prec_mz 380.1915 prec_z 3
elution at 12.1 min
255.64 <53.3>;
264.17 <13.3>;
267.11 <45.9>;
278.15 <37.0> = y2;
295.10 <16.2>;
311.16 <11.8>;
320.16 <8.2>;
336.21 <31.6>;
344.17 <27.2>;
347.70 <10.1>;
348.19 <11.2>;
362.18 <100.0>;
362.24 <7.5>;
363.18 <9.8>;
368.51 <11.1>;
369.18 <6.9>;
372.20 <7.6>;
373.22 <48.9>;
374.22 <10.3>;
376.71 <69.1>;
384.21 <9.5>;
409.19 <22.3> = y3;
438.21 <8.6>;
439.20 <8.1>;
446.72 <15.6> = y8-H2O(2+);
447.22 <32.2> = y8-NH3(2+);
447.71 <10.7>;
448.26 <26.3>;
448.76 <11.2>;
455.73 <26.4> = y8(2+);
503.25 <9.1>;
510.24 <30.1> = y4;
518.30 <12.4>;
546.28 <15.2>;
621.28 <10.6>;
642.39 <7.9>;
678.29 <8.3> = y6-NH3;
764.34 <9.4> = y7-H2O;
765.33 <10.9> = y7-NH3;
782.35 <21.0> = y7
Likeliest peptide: DLKSGQTMMK (confidence 99%)
PTMs: none | Chemical formula: C46H83N13O16S2 | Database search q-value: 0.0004 | Source protein: Myo-inositol-1-phosphate synthase (MXAN_0452, Q1DF51) | Observed mass: 1137.553 Da | Order not shown by the fragments: D1-L2, S4-Q6, M9-K10

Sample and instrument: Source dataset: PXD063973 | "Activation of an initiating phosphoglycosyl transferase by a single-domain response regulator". Source species: Myxococcus xanthus DK 1622. Sample details: strain: DK1622 background; material: cells. Enzyme used for proteolysis: trypsin. Fragmentation: HCD; instrument: Orbitrap Exploris 480.